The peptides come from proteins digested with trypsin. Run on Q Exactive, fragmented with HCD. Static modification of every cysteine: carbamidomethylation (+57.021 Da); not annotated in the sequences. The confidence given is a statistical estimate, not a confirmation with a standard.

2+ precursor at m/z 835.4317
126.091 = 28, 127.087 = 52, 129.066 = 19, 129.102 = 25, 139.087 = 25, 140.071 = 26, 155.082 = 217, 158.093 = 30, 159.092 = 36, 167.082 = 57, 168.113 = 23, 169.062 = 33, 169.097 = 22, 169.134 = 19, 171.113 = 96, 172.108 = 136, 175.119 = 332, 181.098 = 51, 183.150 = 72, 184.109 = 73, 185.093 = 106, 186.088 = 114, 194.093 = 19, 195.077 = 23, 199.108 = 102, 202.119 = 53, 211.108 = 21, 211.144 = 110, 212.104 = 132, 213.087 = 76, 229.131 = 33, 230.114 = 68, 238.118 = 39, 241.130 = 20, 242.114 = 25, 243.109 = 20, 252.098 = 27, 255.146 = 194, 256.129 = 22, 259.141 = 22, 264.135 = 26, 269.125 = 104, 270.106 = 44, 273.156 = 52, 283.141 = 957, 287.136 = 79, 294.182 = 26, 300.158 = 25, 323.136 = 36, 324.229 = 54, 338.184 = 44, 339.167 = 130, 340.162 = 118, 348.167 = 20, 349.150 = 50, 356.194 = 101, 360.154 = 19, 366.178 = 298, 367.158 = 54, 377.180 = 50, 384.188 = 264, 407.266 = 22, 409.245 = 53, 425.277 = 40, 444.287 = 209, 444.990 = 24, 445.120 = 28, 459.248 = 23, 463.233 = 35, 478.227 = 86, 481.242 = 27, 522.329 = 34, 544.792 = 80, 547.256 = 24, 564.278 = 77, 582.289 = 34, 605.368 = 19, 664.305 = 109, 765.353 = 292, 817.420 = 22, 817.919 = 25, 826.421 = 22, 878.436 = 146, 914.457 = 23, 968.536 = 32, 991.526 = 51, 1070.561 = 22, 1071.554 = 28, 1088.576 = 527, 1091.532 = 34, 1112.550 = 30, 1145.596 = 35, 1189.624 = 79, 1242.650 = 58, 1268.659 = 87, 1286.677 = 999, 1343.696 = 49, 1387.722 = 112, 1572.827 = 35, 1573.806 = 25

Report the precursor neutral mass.
Using (m/z − 1.00728) × 2, the mass is 1668.849 Da.

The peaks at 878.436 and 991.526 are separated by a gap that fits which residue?
The gap equals 113.090 and corresponds to leucine or isoleucine (L/I), which has a residue mass of 113.084.

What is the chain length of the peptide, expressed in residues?
The peptide is 15 residues long.

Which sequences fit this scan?
- PGQTPTPLITWTSDR: 99%

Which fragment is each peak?
* 1286.68 = y11
* 283.14 = b3
* 1088.58 = y9
* 175.12 = y1
* 366.18 = b4-H2O
* 765.35 = y6
* 384.19 = b4
* 155.08 = b2
* 255.15 = a3
* 878.44 = y7
* 212.10 = internal QT-H2O
* 186.09 = internal GQ
* 1387.72 = y12
* 211.14 = internal PL
* 664.31 = y5
* 269.13 = internal GQT-H2O
* 199.11 = internal TP
* 356.19 = a4
* 171.11 = internal TP-CO
* 1268.66 = y11-H2O
* 478.23 = y4
* 544.79 = y9++
* 1189.62 = y10
* 287.14 = internal GQT
* 564.28 = b6-H2O
* 183.15 = internal PL-CO
* 230.11 = internal QT
* 324.23 = internal PLI
* 367.16 = b4-NH3
* 202.12 = internal QT-CO
* 409.25 = internal PTPL
* 127.09 = a2
* 991.53 = y8
* 181.10 = internal TP-H2O
* 377.18 = y3
* 425.28 = internal TPLI
* 159.09 = immonium W
* 463.23 = b5-H2O
* 582.29 = b6
* 522.33 = internal PTPLI
* 158.09 = y1-NH3
* 1071.55 = y9-NH3
* 481.24 = b5
* 300.16 = internal TPT
* 826.42 = p-H2O++
* 1070.56 = y9-H2O
* 360.15 = y3-NH3

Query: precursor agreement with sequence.
The theoretical m/z is 835.4308, which gives an error of +1.0 ppm.

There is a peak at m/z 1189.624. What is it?
That peak, m/z 1189.624, is y10: the last 10 residues (TPLITWTSDR), charge 1+.